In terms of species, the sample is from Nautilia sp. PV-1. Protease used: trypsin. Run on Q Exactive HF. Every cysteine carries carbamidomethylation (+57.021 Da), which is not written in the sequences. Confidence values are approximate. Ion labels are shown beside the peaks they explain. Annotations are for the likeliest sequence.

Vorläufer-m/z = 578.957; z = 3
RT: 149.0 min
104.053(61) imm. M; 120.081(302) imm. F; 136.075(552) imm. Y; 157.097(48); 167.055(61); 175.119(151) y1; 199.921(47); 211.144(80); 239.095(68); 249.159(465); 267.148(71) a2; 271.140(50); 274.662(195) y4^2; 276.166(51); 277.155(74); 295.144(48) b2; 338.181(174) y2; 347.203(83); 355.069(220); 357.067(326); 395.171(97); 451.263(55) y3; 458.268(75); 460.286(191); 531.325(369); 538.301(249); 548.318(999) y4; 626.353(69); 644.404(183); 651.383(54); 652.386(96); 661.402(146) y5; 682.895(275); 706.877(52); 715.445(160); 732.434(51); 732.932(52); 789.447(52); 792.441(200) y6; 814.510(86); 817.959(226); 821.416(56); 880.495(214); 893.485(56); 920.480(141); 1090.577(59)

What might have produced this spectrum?
FFFGTDEVMIPIYR 99%

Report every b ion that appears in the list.
b2.

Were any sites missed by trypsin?
No, none.

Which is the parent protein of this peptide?
ATP-citrate synthase (ATP-citrate (Pro-S-)-lyase) (NAMH_0714, B9L917, Nautilia profundicola), residues 54 to 67.